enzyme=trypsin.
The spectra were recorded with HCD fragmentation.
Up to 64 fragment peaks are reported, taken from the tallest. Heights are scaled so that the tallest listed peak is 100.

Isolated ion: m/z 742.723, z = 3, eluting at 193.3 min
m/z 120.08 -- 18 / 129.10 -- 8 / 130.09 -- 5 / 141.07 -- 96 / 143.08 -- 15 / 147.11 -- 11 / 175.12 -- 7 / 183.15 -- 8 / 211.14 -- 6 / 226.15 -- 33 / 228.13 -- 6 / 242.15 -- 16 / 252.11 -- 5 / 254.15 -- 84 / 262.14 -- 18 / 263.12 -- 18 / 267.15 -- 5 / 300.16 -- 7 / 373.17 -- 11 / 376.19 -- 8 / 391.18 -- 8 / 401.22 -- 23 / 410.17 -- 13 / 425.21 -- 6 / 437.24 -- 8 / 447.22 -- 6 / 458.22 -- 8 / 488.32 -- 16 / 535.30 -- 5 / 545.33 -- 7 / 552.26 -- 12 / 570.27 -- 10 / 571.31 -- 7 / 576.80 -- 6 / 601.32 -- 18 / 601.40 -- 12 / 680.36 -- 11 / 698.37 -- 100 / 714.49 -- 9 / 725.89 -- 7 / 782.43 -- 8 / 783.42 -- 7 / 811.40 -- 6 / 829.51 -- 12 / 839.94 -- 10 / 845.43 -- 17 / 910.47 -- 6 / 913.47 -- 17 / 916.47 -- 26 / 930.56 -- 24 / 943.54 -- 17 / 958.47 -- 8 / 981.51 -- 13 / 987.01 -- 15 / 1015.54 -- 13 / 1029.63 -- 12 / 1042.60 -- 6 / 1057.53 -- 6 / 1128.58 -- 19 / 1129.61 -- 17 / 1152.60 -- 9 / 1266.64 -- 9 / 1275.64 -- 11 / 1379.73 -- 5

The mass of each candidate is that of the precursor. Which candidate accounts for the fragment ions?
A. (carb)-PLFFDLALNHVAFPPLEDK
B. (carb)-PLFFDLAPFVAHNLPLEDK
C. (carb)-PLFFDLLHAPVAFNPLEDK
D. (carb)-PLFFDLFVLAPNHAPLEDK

A: (carb)-PLFFDLALNHVAFPPLEDK. Match counts for b and y ions: 20 for A, 13 for B, 13 for C and 12 for D.

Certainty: 99%
Peak annotations: Imm-F 120.08, y1-H2O 129.10, y1-NH3 130.09, b1 141.07, y1 147.11, int PL-CO 183.15, int PL 211.14, a2 226.15, int LN 228.13, int NH 252.11, b2 254.15, y2 262.14, int DLA 300.16, y3-H2O 373.17, int FDL 376.19, y3 391.18, b3 401.22, int FFD 410.17, int PPLE 437.24, int FDLA 447.22, int PPLED 552.26, y10^2 576.80, y5 601.32, y6-H2O 680.36, y6 698.37, y13^2 725.89, y14^2 782.43, y15^2 839.94, y7 845.43, y16^2 913.47, y8 916.47, y17^2 987.01, y9 1015.54, b9-NH3 1057.53, y10 1152.60, y11 1266.64, y12 1379.73